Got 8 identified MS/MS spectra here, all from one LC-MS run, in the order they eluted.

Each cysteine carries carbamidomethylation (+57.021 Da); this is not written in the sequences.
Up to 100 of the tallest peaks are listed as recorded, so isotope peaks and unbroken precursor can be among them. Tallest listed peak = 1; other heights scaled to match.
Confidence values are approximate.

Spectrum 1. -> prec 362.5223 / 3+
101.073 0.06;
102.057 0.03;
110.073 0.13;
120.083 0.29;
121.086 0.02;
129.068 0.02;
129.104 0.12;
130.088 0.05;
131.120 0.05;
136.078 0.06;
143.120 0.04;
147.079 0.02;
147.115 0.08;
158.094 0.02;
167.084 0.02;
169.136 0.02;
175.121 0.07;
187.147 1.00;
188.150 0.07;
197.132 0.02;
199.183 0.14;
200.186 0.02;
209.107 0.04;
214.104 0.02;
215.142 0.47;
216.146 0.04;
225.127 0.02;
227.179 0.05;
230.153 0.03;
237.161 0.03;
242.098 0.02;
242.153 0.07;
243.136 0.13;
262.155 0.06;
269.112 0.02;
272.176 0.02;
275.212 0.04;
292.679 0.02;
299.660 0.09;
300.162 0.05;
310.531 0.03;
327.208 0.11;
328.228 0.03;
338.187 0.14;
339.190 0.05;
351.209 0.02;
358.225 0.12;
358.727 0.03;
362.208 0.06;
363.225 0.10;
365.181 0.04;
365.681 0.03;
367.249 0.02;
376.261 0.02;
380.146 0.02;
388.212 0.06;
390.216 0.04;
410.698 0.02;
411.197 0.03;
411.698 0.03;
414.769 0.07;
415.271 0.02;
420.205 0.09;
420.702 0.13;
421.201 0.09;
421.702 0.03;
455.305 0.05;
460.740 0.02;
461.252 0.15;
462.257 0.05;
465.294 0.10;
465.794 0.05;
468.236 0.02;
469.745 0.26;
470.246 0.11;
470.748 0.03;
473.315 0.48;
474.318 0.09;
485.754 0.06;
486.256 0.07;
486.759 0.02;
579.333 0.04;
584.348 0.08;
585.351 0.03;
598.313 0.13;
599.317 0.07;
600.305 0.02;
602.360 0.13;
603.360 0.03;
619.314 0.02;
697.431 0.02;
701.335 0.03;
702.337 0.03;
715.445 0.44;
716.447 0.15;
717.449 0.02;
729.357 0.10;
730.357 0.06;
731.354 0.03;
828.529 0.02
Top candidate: FYRVEESR (fairly confident)
Elemental formula: C48H72N14O15 | Calculated mass: 1084.5302 Da | Backbone bonds with an ion: 5 of 7 | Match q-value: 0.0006
Peak identities: [(102.057, "Imm-E"), (120.083, "Imm-F"), (121.086, "Imm-F isotope"), (136.078, "Imm-Y"), (158.094, "y1-NH3"), (175.121, "y1"), (262.155, "y2"), (388.212, "y6^2"), (460.740, "y7-H2O^2"), (469.745, "y7^2"), (470.246, "y7^2 isotope"), (470.748, "y7^2 2nd isotope"), (619.314, "y5")]
Probably co-isolated: ILQMHANTR [z=3] - b2 227.179, y3 390.216, y4 461.252, y5 598.313, y6 729.357

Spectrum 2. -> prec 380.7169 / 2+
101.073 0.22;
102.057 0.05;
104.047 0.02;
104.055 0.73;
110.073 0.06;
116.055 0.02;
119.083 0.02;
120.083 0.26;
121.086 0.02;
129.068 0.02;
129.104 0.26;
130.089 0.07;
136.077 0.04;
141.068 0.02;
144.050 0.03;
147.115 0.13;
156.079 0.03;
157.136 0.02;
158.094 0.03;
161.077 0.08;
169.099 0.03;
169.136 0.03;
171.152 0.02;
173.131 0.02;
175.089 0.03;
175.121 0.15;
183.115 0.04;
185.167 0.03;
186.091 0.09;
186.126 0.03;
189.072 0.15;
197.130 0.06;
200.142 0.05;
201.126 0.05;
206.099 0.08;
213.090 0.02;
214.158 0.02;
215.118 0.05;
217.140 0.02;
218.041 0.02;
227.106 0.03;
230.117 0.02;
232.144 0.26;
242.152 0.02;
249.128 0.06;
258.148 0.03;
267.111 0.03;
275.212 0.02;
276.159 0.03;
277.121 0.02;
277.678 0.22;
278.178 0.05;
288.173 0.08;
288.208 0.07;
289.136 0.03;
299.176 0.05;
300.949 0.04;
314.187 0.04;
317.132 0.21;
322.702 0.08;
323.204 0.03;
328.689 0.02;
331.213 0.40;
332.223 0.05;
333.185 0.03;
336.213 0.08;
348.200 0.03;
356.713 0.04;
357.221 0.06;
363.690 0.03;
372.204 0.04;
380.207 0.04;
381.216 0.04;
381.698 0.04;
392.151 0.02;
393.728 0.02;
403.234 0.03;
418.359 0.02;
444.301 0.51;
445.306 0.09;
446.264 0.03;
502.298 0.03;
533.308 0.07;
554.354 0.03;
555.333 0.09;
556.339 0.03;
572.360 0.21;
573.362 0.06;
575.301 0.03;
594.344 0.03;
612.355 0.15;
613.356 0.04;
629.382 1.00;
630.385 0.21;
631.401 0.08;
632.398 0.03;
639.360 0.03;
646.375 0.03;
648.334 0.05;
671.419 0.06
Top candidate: MGQLVGR (confident)
Elemental formula: C31H57N11O9S | Calculated mass: 759.4061 Da | Backbone bonds with an ion: 6 of 6 | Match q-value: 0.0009
Peak identities: [(101.073, "Imm-Q"), (104.055, "Imm-M"), (158.094, "y1-NH3"), (161.077, "a2"), (175.121, "y1"), (186.091, "internal-GQ"), (189.072, "b2"), (214.158, "internal-QL-CO"), (215.118, "y2-NH3"), (232.144, "y2"), (242.152, "internal-QL"), (289.136, "a3"), (299.176, "internal-GQL"), (314.187, "y3-NH3"), (317.132, "b3"), (331.213, "y3"), (372.204, "precursor-NH3^2"), (444.301, "y4"), (445.306, "y4 isotope"), (555.333, "y5-NH3"), (556.339, "y5-NH3 isotope"), (572.360, "y5"), (573.362, "y5 isotope"), (612.355, "y6-NH3"), (613.356, "y6-NH3 isotope"), (629.382, "y6"), (630.385, "y6 isotope")]

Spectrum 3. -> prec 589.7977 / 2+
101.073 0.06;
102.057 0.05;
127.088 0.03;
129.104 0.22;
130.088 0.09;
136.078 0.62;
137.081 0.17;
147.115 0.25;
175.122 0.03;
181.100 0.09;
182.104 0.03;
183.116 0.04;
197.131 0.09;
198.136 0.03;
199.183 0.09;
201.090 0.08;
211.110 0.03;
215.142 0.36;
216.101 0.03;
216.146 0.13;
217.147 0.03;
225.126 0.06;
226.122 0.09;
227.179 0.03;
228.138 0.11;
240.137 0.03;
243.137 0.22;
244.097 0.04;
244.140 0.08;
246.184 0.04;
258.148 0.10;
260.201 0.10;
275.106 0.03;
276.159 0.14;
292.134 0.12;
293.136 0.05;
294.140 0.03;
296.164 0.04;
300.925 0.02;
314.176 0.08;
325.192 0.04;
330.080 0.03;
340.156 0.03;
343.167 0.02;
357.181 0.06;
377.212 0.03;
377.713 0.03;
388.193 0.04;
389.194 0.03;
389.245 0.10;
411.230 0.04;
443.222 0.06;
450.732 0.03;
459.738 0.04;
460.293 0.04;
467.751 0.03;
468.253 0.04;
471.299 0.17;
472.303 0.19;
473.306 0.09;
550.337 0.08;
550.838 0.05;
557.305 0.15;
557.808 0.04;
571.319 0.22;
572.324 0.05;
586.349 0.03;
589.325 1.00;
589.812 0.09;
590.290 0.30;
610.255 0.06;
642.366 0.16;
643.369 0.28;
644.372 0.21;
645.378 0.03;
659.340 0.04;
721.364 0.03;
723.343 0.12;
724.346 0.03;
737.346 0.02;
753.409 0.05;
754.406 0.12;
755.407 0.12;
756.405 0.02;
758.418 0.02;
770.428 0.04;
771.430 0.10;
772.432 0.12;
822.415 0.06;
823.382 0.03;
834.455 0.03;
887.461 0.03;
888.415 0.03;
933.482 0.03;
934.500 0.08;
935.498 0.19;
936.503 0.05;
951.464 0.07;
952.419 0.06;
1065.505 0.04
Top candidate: INEVLNM[Oxidation]DSK (fairly confident)
Elemental formula: C48H83N13O19S | Calculated mass: 1177.5649 Da | Backbone bonds with an ion: 6 of 9 | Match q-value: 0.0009
Peak identities: [(102.057, "Imm-E"), (129.104, "y1-H2O"), (130.088, "y1-NH3"), (147.115, "y1"), (211.110, "b2-NH3"), (228.138, "b2"), (340.156, "b3-NH3"), (357.181, "b3"), (610.255, "y5"), (723.343, "y6"), (724.346, "y6 isotope"), (758.418, "y7-CH4SO"), (822.415, "y7"), (887.461, "y8-CH4SO"), (951.464, "y8"), (1065.505, "y9")]

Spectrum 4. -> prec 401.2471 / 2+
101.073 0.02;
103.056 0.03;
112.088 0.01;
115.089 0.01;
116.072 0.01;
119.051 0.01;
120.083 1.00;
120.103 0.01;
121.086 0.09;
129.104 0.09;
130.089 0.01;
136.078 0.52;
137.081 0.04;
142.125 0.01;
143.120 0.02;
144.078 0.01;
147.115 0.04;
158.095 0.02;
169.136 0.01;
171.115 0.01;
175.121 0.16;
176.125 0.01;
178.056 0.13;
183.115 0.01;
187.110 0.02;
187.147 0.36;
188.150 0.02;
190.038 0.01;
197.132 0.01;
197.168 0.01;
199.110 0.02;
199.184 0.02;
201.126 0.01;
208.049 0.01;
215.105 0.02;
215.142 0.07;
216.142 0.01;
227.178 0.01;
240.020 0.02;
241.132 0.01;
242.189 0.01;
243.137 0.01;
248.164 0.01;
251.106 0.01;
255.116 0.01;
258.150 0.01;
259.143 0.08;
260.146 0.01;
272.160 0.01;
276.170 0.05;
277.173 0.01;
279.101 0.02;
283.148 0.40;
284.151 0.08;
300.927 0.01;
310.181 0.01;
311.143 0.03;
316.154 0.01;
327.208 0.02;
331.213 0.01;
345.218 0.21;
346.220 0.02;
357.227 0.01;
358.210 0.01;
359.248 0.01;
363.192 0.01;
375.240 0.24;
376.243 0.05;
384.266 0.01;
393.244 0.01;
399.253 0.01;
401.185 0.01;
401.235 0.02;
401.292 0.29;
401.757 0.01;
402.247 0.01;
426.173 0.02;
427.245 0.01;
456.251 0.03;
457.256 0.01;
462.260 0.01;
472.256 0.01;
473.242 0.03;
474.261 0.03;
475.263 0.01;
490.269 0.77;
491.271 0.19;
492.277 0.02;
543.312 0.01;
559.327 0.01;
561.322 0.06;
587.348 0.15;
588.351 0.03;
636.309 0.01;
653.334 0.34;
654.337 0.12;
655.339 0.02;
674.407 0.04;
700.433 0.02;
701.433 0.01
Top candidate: TLLEPTK (confident)
Elemental formula: C36H64N8O12 | Calculated mass: 800.4644 Da | Backbone bonds with an ion: 6 of 6 | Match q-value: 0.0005
Peak identities: [(129.104, "y1-H2O"), (130.089, "y1-NH3"), (147.115, "y1"), (187.147, "a2"), (188.150, "a2 isotope"), (197.132, "b2-H2O"), (215.142, "b2"), (248.164, "y2"), (327.208, "y3-H2O"), (345.218, "y3"), (346.220, "y3 isotope"), (456.251, "y4-H2O"), (457.256, "y4-H2O isotope"), (474.261, "y4"), (475.263, "y4 isotope"), (587.348, "y5"), (588.351, "y5 isotope"), (700.433, "y6"), (701.433, "y6 isotope")]

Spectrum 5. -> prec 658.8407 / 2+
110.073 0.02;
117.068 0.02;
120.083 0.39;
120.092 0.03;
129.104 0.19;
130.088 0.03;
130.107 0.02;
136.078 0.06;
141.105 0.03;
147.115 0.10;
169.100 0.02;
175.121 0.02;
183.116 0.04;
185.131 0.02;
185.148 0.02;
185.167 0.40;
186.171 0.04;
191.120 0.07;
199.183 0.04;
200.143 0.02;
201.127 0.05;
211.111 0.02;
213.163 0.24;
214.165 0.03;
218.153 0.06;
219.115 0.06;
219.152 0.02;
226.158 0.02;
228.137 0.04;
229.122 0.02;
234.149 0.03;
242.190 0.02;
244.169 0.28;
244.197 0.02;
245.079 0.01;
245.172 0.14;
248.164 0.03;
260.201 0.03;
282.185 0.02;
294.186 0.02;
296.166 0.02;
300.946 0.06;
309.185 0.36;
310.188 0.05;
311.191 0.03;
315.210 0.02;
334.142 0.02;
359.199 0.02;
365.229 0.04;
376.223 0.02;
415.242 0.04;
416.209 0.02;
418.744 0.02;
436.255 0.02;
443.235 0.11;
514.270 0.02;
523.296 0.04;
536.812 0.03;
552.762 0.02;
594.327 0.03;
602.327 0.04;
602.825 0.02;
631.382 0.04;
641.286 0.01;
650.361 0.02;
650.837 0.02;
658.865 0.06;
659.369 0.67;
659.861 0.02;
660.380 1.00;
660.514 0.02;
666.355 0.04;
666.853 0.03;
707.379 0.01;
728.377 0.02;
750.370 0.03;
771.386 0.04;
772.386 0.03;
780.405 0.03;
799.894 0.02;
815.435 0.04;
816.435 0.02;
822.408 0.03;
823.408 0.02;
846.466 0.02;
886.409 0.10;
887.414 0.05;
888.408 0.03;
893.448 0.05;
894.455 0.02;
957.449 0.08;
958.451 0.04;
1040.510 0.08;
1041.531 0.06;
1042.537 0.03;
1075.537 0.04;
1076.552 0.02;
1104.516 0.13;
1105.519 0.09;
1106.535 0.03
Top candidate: LVFADTM[Oxidation]FQTK (confident)
Elemental formula: C60H93N13O18S | Calculated mass: 1315.6482 Da | Backbone bonds with an ion: 8 of 10 | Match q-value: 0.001
Peak identities: [(120.083, "Imm-F"), (129.104, "y1-H2O"), (130.088, "y1-NH3"), (130.107, "y1-H2O isotope"), (147.115, "y1"), (185.167, "a2"), (186.171, "a2 isotope"), (213.163, "b2"), (214.165, "b2 isotope"), (248.164, "y2"), (334.142, "internal-FAD"), (359.199, "y3-NH3"), (376.223, "y3"), (523.296, "y4"), (552.762, "y9^2"), (707.379, "y6-CH4SO"), (771.386, "y6"), (772.386, "y6 isotope"), (822.408, "y7-CH4SO"), (823.408, "y7-CH4SO isotope"), (886.409, "y7"), (887.414, "y7 isotope"), (893.448, "y8-CH4SO"), (894.455, "y8-CH4SO isotope"), (957.449, "y8"), (958.451, "y8 isotope"), (1104.516, "y9"), (1105.519, "y9 isotope")]

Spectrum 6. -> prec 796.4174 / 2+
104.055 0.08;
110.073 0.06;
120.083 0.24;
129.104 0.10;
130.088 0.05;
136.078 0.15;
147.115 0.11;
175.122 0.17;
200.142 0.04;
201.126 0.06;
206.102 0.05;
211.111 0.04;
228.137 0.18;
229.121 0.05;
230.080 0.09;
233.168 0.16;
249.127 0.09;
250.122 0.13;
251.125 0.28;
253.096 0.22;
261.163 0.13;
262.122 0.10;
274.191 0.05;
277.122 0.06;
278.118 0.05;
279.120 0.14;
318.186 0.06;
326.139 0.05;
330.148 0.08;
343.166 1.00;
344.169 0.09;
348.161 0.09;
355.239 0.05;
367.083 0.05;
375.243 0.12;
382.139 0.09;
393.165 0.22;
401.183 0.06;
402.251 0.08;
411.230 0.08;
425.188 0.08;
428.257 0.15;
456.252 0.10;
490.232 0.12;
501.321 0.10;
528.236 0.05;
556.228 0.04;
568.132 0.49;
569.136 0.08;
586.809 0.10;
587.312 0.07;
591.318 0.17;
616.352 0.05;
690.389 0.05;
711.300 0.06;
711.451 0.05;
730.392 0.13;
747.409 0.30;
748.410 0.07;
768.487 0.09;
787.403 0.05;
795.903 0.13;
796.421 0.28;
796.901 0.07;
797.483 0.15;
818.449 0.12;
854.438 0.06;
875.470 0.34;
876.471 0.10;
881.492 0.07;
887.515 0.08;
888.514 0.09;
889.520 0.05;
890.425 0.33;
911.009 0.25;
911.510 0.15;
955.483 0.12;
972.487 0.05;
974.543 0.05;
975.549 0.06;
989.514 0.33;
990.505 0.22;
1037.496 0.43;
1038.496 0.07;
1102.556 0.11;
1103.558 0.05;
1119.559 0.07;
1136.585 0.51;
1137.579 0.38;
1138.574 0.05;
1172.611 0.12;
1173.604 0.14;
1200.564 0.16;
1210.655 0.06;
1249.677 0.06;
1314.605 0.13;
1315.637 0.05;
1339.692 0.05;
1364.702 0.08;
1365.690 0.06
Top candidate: INDIFNGAGVTDSIR (confident)
Elemental formula: C68H110N20O24 | Calculated mass: 1590.8002 Da | Backbone bonds with an ion: 11 of 14 | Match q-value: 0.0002
Peak identities: [(120.083, "Imm-F"), (175.122, "y1"), (200.142, "a2"), (211.111, "b2-NH3"), (228.137, "b2"), (326.139, "b3-NH3"), (343.166, "b3"), (344.169, "b3 isotope"), (375.243, "y3"), (428.257, "a4"), (456.252, "b4"), (591.318, "y5"), (690.389, "y6"), (747.409, "y7"), (748.410, "y7 isotope"), (796.421, "precursor^2"), (818.449, "y8"), (875.470, "y9"), (876.471, "y9 isotope"), (972.487, "y10-NH3"), (989.514, "y10"), (1119.559, "y11-NH3"), (1136.585, "y11"), (1137.579, "y11 isotope"), (1138.574, "y11 2nd isotope"), (1200.564, "b12-NH3"), (1249.677, "y12"), (1364.702, "y13")]
Probably co-isolated: MFNYFCNDVQVR [z=2] - y2 274.191, b2 279.120, b3 393.165, y3 402.251, y4 501.321, b4 556.228, y5 616.352, y6 730.392, y7 890.425, y8 1037.496, y10 1314.605

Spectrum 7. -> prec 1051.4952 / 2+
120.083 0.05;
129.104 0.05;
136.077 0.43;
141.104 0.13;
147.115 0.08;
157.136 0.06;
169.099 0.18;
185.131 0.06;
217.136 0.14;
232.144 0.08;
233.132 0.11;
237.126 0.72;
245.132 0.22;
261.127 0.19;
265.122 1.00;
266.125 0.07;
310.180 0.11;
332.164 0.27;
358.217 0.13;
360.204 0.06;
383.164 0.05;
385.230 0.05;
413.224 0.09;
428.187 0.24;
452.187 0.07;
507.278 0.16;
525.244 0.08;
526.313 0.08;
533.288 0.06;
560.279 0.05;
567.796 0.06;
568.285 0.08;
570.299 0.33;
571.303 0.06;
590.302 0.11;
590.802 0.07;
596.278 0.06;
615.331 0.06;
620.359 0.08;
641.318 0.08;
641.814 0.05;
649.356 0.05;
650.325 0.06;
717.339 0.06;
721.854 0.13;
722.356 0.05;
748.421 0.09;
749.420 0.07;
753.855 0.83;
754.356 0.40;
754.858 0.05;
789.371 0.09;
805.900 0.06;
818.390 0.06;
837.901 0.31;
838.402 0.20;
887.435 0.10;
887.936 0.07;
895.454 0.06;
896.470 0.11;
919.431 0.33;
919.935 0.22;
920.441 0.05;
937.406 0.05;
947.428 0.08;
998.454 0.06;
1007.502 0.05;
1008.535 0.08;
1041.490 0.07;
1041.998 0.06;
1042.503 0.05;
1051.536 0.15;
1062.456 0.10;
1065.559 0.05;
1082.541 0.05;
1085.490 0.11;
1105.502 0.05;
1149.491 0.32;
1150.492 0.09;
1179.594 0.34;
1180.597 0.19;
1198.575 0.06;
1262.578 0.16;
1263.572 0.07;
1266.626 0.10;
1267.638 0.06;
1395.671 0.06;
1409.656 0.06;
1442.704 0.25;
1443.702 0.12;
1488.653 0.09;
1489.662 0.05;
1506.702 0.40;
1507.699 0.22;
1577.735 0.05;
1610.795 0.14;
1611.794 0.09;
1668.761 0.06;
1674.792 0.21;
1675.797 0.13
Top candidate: TYYPAPFLSDETM[Oxidation]PYYK (confident)
Elemental formula: C100H136N18O30S | Calculated mass: 2100.9390 Da | Backbone bonds with an ion: 14 of 16 | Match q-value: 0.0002
Peak identities: [(120.083, "Imm-F"), (129.104, "y1-H2O"), (136.077, "Imm-Y"), (141.104, "internal-PA-CO"), (147.115, "y1"), (169.099, "internal-PA"), (217.136, "internal-PF-CO"), (233.132, "internal-YP-CO"), (237.126, "a2"), (245.132, "internal-PF"), (261.127, "internal-YP"), (265.122, "b2"), (266.125, "b2 isotope"), (310.180, "y2"), (332.164, "internal-YPA"), (358.217, "internal-PFL"), (413.224, "internal-PAPF"), (428.187, "b3"), (525.244, "b4"), (526.313, "internal-PAPFL"), (560.279, "internal-PFLSD"), (568.285, "a5"), (570.299, "y4"), (571.303, "y4 isotope"), (596.278, "b5"), (717.339, "y5"), (721.854, "y12-CH4SO^2"), (722.356, "y12-CH4SO^2 isotope"), (753.855, "y12^2"), (754.356, "y12^2 isotope"), (754.858, "y12^2 2nd isotope"), (789.371, "y13^2"), (805.900, "y14-CH4SO^2"), (818.390, "y6"), (837.901, "y14^2"), (838.402, "y14^2 isotope"), (887.435, "y15-CH4SO^2"), (887.936, "y15-CH4SO^2 isotope"), (919.431, "y15^2"), (919.935, "y15^2 isotope"), (920.441, "y15^2 2nd isotope"), (947.428, "y7"), (998.454, "y8-CH4SO"), (1062.456, "y8"), (1085.490, "y9-CH4SO"), (1149.491, "y9"), (1150.492, "y9 isotope"), (1198.575, "y10-CH4SO"), (1262.578, "y10"), (1263.572, "y10 isotope"), (1409.656, "y11"), (1442.704, "y12-CH4SO"), (1443.702, "y12-CH4SO isotope"), (1506.702, "y12"), (1507.699, "y12 isotope"), (1577.735, "y13"), (1610.795, "y14-CH4SO"), (1611.794, "y14-CH4SO isotope"), (1674.792, "y14"), (1675.797, "y14 isotope")]

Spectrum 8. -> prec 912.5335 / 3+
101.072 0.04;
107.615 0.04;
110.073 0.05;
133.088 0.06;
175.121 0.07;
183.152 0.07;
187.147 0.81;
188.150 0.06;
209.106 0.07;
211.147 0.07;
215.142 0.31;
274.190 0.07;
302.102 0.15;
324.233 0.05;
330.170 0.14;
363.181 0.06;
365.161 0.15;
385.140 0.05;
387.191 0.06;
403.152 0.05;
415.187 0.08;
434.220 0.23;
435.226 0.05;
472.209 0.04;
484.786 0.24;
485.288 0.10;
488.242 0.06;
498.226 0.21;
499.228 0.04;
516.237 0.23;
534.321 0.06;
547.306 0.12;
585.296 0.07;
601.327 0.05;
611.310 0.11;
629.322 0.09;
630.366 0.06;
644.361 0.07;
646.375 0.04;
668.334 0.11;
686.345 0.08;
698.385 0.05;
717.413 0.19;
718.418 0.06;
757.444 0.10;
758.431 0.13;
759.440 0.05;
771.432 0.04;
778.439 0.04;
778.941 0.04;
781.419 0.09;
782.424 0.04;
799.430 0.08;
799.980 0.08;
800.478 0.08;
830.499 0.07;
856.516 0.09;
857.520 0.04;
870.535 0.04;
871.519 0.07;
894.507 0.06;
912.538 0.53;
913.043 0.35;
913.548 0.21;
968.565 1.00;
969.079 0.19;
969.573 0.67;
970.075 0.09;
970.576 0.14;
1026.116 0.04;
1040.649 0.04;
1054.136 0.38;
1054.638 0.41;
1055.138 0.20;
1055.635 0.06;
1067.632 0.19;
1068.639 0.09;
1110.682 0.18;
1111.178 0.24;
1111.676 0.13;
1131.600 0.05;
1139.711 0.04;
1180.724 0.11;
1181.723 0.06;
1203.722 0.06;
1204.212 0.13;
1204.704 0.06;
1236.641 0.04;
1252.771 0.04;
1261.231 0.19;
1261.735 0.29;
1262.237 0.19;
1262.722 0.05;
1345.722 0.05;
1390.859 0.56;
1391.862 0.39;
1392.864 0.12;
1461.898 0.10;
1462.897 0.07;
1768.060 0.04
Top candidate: TLDGEIGILPQHAPIIVPLQINEVR (confident)
Elemental formula: C124H207N33O36 | Calculated mass: 2734.5382 Da | Backbone bonds with an ion: 18 of 24 | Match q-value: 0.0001
Peak identities: [(101.072, "Imm-Q"), (110.073, "Imm-H"), (175.121, "y1"), (183.152, "internal-LP-CO"), (187.147, "a2"), (188.150, "a2 isotope"), (209.106, "internal-HA"), (211.147, "internal-LP"), (215.142, "b2"), (274.190, "y2"), (302.102, "internal-DGE"), (324.233, "internal-ILP"), (330.170, "b3"), (363.181, "internal-PQH"), (387.191, "b4"), (415.187, "internal-LDGE"), (434.220, "internal-PQHA"), (435.226, "internal-PQHA isotope"), (484.786, "y8^2"), (485.288, "y8^2 isotope"), (488.242, "a5"), (498.226, "b5-H2O"), (499.228, "b5-H2O isotope"), (516.237, "b5"), (534.321, "y9^2"), (601.327, "a6"), (611.310, "b6-H2O"), (629.322, "b6"), (630.366, "y5"), (644.361, "internal-PQHAPI"), (668.334, "b7-H2O"), (686.345, "b7"), (758.431, "y6"), (759.440, "y6 isotope"), (771.432, "a8"), (778.439, "b15^2"), (778.941, "b15^2 isotope"), (781.419, "b8-H2O"), (782.424, "b8-H2O isotope"), (799.430, "b8"), (799.980, "y14^2"), (800.478, "y14^2 isotope"), (871.519, "y7"), (894.507, "b9-H2O"), (912.538, "precursor^3"), (968.565, "y8"), (969.079, "y17^2"), (969.573, "y8 isotope"), (970.576, "y8 2nd isotope"), (1054.136, "y19^2"), (1054.638, "y19^2 isotope"), (1055.138, "y19^2 2nd isotope"), (1055.635, "y19^2 3rd isotope"), (1067.632, "y9"), (1068.639, "y9 isotope"), (1110.682, "y20^2"), (1111.178, "y20^2 isotope"), (1111.676, "y20^2 2nd isotope"), (1180.724, "y10"), (1181.723, "y10 isotope"), (1203.722, "y22^2"), (1261.231, "y23^2"), (1261.735, "y23^2 isotope"), (1262.237, "y23^2 2nd isotope"), (1345.722, "b13"), (1390.859, "y12"), (1391.862, "y12 isotope"), (1392.864, "y12 2nd isotope"), (1461.898, "y13"), (1462.897, "y13 isotope")]

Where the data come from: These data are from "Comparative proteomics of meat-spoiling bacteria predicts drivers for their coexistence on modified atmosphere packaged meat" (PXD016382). Recorded for this sample: material: bacterial cells; medium: meat simulation medium; time: exponential growth phase. Digestion protease: trypsin. Recorded with HCD fragmentation (instrument: Q Exactive HF-X).